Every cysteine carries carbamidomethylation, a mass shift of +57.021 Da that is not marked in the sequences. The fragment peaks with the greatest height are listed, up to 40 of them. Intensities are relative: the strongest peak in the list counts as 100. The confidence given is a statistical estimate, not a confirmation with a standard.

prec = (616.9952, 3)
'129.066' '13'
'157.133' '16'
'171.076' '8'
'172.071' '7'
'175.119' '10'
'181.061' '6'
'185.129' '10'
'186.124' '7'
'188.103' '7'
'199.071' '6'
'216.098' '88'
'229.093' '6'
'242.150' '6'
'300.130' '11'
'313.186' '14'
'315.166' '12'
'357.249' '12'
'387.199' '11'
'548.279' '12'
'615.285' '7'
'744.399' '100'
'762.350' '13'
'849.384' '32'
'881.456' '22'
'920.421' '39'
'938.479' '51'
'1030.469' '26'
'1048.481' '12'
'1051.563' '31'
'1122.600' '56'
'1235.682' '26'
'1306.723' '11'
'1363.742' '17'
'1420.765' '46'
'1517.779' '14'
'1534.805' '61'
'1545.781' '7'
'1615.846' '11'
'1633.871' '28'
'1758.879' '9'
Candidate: TNVNGGAIALGHPVGTSGAR
Confidence in the match: 0.99
Competing matches: n/a
PTMs: none; Monoisotopic mass: 1847.9602 Da; Error: +1.9 ppm; Intensity explained: 77%; Bond coverage: 13 of 19; Taxon: Nematostella vectensis
Annotated peaks: 744.40 = y(8)+, 216.10 = b(2)+, 1534.81 = y(17)+, 1122.60 = y(12)+, 938.48 = y(10)+, 1420.77 = y(16)+, 1051.56 = y(11)+, 1633.87 = y(18)+, 1235.68 = y(13)+, 881.46 = y(9)+, 1363.74 = y(15)+, 157.13 = int. AI-CO, 1517.78 = y(17)-NH3+, 313.19 = int. GAIA, 129.07 = int. GA, 315.17 = b(3)+, 548.28 = y(6)+, 300.13 = int. NGGA, 1306.72 = y(14)+, 175.12 = y(1)+, 185.13 = int. AI, 172.07 = int. NG, 188.10 = a(2)+, 242.15 = int. GAI, 229.09 = int. NGG, 199.07 = b(2)-NH3+

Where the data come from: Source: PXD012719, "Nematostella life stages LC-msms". The sample is from Nematostella vectensis. Enzymatic digestion was performed using trypsin. Mass spectrometer used: Q Exactive. Multiply charged fragments may be listed at their singly charged m/z, since the data were charge-deconvoluted.